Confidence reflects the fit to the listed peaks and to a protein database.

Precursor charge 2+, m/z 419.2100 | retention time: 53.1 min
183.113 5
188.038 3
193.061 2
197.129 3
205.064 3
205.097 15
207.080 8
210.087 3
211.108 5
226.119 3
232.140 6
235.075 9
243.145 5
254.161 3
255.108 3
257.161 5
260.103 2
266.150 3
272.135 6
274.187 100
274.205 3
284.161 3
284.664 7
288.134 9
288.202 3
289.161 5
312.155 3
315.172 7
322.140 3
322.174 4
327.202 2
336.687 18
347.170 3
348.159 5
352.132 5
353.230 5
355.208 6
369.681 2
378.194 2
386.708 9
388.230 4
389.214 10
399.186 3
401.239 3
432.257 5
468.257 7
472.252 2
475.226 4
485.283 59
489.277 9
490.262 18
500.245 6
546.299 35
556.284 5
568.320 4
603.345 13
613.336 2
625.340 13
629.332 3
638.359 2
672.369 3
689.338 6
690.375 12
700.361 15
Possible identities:
#1 M(+15.99)SLTDVR - 0.99
Elemental formula: C33H60N10O13S
Share of listed intensity explained: 38%
Taxon: Chlorobaculum tepidum
Neutral mass: 836.405 Da
Cleavage: one end was not made by the enzyme
Residues the ladder does not order: V6-R7
Interpreted peaks:
- 207.080: a2
- 235.075: b2
- 257.161: y2-NH3
- 274.187: y2
- 284.161: b3-CH4SO
- 336.687: y6-H2O++
- 348.159: b3
- 389.214: y3
- 472.252: y4-H2O
- 490.262: y4
- 603.345: y5
- 672.369: y6-H2O
- 690.375: y6

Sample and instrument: The sample was prepared from Chlorobaculum tepidum TLS. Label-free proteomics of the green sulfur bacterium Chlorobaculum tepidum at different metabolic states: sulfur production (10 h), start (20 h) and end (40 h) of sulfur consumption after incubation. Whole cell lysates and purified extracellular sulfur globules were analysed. Sample conditions: material: whole cell lysate; time: 40 hours post incubation. Proteolytic enzyme: trypsin. The technique used to fragment the peptides was HCD.